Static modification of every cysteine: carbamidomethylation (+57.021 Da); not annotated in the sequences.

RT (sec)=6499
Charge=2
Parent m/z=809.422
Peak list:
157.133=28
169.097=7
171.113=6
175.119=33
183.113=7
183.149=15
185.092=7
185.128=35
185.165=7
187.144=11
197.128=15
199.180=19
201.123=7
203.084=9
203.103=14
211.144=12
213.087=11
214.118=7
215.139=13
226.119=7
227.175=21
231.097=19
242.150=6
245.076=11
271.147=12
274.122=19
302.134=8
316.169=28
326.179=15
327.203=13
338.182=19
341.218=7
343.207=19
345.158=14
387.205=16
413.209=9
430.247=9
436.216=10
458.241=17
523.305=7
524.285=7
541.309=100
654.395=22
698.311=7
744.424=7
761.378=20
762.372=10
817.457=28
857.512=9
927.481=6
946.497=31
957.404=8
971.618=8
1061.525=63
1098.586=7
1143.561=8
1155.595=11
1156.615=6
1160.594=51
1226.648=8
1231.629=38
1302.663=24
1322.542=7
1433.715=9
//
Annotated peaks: 175.119 [y1 +R], 343.207 [y3 +PA], 541.309 [y5 +PT], 654.395 [y6 +I], 817.457 [y7 +Y], 946.497 [y8 +E], 1061.525 [y9 +D], 1160.594 [y10 +V], 1231.629 [y11 +A], 1302.663 [y12 +A], 1433.715 [y13 +M], 185.128 [b2 +AL], 316.169 [b3 +M], 387.205 [b4 +A], 458.241 [b5 +A], 326.179 [y3-NH3], 524.285 [y5-NH3], 1143.561 [y10-NH3], 157.133 [a2], 430.247 [a5], 169.097 [int PA], 171.113 [int AV], 183.149 [int IP-CO], 203.084 [int MA], 211.144 [int IP], 242.150 [int AAV], 245.076 [int DE], 274.122 [int MAA]
Candidate: ALMAAVDEYIPTPAR
P(correct): 99%
Chemical formula: C72H116N18O22S
Calculated monoisotopic mass: 1616.8232 Da
Share of listed intensity explained: 64%
Bonds covered: 11 of 14
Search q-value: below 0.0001
Precursor neutral mass: 1616.829 Da
Order not shown by the fragments: A1-L2, P11-T12, P13-A14

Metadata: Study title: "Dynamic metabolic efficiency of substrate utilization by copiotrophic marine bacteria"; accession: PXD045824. Species in the dataset: Alteromonas macleodii and Ruegeria pomeroyi DSS-3. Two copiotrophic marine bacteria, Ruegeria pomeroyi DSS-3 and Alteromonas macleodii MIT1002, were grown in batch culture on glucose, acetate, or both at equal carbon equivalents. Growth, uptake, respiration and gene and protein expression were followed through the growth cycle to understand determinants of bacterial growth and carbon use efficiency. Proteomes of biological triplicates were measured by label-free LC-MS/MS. Recorded for this sample: strain: DSS-3; material: cells; medium: glucose + acetate. The protease here was trypsin. Acquisition instrument: Orbitrap Fusion.